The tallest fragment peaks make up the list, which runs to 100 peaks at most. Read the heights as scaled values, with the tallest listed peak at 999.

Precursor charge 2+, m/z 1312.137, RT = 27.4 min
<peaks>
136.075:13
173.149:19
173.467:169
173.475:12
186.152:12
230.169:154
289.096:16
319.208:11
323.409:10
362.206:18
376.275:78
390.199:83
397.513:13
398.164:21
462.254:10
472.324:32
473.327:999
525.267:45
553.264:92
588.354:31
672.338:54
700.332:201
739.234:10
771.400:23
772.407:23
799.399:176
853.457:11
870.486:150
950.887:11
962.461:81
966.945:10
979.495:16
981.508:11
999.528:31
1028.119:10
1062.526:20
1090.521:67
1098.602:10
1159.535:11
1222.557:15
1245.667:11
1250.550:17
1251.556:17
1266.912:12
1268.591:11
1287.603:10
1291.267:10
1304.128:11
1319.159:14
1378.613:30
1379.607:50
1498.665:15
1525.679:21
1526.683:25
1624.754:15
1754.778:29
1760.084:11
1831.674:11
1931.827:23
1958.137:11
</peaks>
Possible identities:
1) [TMT6plex]-C[Carbamidomethyl]YFVYQC[Carbamidomethyl]QFVEPNADPK[TMT6plex], confident, 99%
Mods: a TMT 6/10/11-plex tag on the N-terminus, carbamidomethylation on C1, carbamidomethylation on C7 and a TMT 6/10/11-plex tag on K17
Chemical formula: C114[13C]8H177N25[15N]2O33S2
Theoretical neutral mass: 2622.2653 Da
Explained intensity: 83%
Bond coverage: 14 of 16
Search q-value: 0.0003
From protein: NAD-specific glutamate dehydrogenase (CTHT_0027020, G0S6V6)
Neutral mass: 2622.259 Da
Order not fixed by the main ion series: P12-A14
Fragment assignments: 473.327 -> y2 | 700.332 -> b3 | 799.399 -> b4 | 230.169 -> cleaved tag | 870.486 -> y6 | 553.264 -> b2 | 390.199 -> b1 | 962.461 -> b5 | 376.275 -> y1 | 1090.521 -> b6 | 672.338 -> a3 | 1379.607 -> b8 13C | 525.267 -> a2 | 999.528 -> y7 | 588.354 -> y3 | 1378.613 -> b8 | 1526.683 -> b9 13C | 772.407 -> a4 13C | 771.400 -> a4 | 1525.679 -> b9 | 398.164 -> internal PNAD | 1062.526 -> a6 | 362.206 -> a1 | 1251.556 -> b7 13C | 1250.550 -> b7 | 289.096 -> internal QC[Carbamidomethyl] | 1222.557 -> a7 | 1624.754 -> b10 | 136.075 -> immonium Y | 1245.667 -> y9 | 853.457 -> y6-NH3 | 1098.602 -> y8

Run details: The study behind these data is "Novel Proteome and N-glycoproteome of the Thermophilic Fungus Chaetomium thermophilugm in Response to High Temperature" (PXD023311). The sample comes from Thermochaetoides thermophila. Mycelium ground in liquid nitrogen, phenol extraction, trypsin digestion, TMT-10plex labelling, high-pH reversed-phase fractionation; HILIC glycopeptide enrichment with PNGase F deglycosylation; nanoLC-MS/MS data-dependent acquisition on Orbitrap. Recorded for this sample: strain: CGMCC 3.17990; material: mycelium; medium: CCM medium; time: 3 days growth; temperature: 30, 50 and 55 °C mixed in one TMT set; fraction: 4. Protease: trypsin. Spectra were recorded on Q Exactive Plus using HCD fragmentation.